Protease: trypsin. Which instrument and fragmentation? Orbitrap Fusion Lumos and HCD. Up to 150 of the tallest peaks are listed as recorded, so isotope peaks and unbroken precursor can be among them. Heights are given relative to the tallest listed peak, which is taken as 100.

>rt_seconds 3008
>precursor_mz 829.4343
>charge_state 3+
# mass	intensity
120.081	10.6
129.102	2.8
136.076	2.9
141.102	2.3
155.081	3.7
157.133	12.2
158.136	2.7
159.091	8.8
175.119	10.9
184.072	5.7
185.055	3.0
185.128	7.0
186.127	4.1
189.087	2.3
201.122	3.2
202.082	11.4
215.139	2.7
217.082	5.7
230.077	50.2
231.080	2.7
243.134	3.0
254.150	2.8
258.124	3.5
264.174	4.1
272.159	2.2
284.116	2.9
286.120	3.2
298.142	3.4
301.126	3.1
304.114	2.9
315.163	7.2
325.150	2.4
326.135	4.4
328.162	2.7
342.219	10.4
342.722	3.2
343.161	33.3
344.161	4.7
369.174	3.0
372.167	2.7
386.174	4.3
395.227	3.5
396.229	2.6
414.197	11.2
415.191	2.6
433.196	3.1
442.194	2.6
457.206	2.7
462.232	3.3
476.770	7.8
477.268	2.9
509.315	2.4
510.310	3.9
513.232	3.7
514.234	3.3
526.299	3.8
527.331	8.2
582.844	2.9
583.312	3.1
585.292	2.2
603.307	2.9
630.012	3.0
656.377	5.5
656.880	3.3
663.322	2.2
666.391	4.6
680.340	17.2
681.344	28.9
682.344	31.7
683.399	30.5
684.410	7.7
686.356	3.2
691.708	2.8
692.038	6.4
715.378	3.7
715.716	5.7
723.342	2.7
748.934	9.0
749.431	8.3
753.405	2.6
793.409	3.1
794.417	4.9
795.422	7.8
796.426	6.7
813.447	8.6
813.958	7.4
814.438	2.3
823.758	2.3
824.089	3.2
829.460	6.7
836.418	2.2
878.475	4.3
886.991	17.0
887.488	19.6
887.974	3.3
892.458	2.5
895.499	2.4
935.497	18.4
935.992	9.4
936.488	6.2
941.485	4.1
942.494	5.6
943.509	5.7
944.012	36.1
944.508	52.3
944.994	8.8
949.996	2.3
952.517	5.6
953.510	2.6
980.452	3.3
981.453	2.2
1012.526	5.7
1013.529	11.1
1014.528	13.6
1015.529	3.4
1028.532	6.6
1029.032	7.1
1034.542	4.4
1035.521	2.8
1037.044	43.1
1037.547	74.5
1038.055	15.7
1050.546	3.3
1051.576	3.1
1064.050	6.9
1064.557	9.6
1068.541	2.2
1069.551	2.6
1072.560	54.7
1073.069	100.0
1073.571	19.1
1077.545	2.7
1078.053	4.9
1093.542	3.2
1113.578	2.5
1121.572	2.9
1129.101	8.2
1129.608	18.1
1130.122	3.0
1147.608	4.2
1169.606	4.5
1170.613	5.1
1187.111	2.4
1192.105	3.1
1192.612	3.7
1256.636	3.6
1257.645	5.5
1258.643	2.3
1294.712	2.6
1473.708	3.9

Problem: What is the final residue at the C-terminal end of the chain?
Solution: R = arginine.

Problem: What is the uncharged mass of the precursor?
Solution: 2485.281 Da, which is the difference m/z − 1.00728 multiplied by 3.

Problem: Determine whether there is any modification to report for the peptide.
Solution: Yes. What should be reported: carbamidomethylation on K9.

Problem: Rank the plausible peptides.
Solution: NDIAWNFEK[+57.0215]FLVGPDGVPVRR
Assignment confidence: good

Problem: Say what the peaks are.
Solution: 120.081: imm(F) | 155.081: GP internal | 157.133: IA-CO internal | 158.136: IA-CO internal 13C | 159.091: imm(W) | 175.119: y1 | 185.128: IA internal | 202.082: a2 | 230.077: b2 | 231.080: b2 13C | 254.150: VGP internal | 258.124: AW internal | 264.174: y4++ | 301.126: WN internal | 315.163: a3 | 325.150: b3-H2O | 326.135: b3-NH3 | 342.219: y6++ | 342.722: y6++ 13C | 343.161: b3 | 344.161: b3 13C | 369.174: VGPD internal | 372.167: AWN internal | 414.197: b4 | 462.232: FEK[+57.0215] internal | 476.770: y9++ | 477.268: y9++ 13C | 510.310: y4-NH3 | 526.299: y10++ | 527.331: y4 | 582.844: y11++ | 656.377: y12++ | 656.880: y12++ 13C | 666.391: y6-NH3 | 715.378: y18+++ | 715.716: y18+++ 13C | 748.934: y13++ | 749.431: y13++ 13C | 813.447: y14++ | 823.758: parent-NH3+++ | 824.089: parent-NH3+++ 13C | 836.418: b14-NH3++ | 878.475: y8-NH3 | 886.991: y15++ | 887.488: y15++ 13C | 895.499: y8 | 935.497: y9-NH3 | 944.012: y16++ | 944.508: y16++ 13C | 952.517: y9 | 1028.532: y17-NH3++ | 1029.032: y17-NH3++ 13C | 1037.044: y17++ | 1037.547: y17++ 13C | 1038.055: y17++ 13C2 | 1051.576: y10 | 1064.050: y18-NH3++ | 1064.557: y18-NH3++ 13C | 1069.551: b19-H2O++ | 1072.560: y18++ | 1073.069: y18++ 13C | 1073.571: y18++ 13C2 | 1129.101: y19++ | 1129.608: y19++ 13C | 1147.608: b20-H2O++ | 1294.712: y12-NH3